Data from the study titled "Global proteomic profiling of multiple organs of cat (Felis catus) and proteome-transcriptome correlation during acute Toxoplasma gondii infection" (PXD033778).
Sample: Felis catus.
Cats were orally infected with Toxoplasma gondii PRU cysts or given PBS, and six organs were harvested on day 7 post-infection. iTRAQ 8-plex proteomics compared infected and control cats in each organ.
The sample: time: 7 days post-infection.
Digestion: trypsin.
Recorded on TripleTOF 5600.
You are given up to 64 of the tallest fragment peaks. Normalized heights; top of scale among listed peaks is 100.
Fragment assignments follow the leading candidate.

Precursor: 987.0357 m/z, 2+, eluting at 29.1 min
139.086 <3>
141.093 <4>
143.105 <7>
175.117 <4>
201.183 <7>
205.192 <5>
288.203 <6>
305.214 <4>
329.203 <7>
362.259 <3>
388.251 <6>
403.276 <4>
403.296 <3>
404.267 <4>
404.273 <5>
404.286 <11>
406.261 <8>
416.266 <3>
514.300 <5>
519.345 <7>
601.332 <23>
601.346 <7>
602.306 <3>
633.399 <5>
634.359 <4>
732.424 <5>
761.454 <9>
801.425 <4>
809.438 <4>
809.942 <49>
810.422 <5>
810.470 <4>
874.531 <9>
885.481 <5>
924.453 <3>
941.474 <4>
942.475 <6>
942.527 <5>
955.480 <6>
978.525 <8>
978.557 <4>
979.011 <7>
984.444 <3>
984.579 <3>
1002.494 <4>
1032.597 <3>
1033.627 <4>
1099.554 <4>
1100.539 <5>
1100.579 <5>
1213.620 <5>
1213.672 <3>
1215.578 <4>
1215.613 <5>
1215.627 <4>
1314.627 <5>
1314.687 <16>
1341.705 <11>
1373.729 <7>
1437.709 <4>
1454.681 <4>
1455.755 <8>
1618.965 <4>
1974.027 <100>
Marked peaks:
175.117 y1 +R
288.203 y2 +L
514.300 y4 +PE
601.332 y5 +S
941.474 y8 +PQD
1099.554 y10 +GT
406.261 b1 +[iTRAQ8plex]-T
519.345 b2 +L
633.399 b3 +N
761.454 b4 +Q
874.531 b5 +L
1032.597 b7 +GT
924.453 y8-NH3
1437.709 y13-NH3
978.525 parent-NH3^2
305.214 tag ion
Candidate: [iTRAQ8plex]-TLNQLGTPQDSPELR, secure
Modified residues: an iTRAQ 8-plex tag on the N-terminus | Calculated mass: 1972.0532 Da | Mass error: +1.8 ppm | Bond coverage: 10 of 14 | Protein's organism: Felis catus | Observed mass: 1972.057 Da